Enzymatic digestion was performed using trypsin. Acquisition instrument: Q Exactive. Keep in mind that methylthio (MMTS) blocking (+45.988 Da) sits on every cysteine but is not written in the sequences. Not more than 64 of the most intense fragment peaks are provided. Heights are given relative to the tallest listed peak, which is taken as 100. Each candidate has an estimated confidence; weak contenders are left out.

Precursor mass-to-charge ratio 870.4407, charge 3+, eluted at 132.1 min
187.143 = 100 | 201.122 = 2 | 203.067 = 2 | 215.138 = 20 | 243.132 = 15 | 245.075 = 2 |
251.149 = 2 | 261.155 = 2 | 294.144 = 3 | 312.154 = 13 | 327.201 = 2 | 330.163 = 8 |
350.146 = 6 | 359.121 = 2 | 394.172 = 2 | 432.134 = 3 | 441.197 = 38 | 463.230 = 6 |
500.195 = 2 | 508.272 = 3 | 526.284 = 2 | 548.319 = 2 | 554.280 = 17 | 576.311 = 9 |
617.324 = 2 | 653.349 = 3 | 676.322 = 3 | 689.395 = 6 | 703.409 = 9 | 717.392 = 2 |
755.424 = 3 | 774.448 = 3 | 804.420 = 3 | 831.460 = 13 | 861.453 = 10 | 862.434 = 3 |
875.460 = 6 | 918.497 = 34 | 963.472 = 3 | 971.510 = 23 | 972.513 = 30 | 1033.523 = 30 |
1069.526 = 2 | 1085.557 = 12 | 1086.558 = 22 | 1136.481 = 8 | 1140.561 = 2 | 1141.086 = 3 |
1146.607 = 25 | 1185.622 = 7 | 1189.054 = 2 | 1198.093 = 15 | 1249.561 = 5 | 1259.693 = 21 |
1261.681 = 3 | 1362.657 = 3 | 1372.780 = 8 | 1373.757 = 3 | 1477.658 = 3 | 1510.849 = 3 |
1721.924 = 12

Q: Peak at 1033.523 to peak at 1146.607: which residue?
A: The difference is 113.084, which corresponds to leucine or isoleucine (L/I), residue mass 113.084.

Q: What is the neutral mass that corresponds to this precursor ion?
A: First m/z − 1.00728, then × 3: 2608.300 Da.

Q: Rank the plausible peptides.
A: TIDSNDELPDHLLIDSGASQTLVR
Assignment confidence: secure, 99%
Not ruled out: n/a

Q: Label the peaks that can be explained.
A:
y6	703.41
y7	774.45
y8	831.46
y9	918.50
y10	1033.52
y11	1146.61
y12	1259.69
y13	1372.78
y14(2+)	755.42
y16	1721.92
y16(2+)	861.45
y21(2+)	1140.56
y22(2+)	1198.09
b2	215.14
b3	330.16
y10-H2O(2+)	508.27
y15-NH3(2+)	804.42
b3-H2O	312.15
a2	187.14
int. DS	203.07
int. EL	243.13
int. DE	245.08
int. HL	251.15
int. PDH	350.15
int. NDE	359.12
int. DSND	432.13
int. LPDH	463.23
int. PDHLL	576.31
int. PDHLLI	689.40

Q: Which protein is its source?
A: Transposon Ty2-LR2 Gag-Pol polyprotein (TY2B-LR2, P0C2J5), residues 443 to 466 (other genes whose proteins hold it: 10).

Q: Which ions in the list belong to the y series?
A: y6, y7, y8, y9, y10, y11, y12, y13, y14, y16, y21 and y22.

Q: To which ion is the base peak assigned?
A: The peak at m/z 187.143 is assigned to a2, which represents the first 2 residues (TI), charge 1+, minus CO.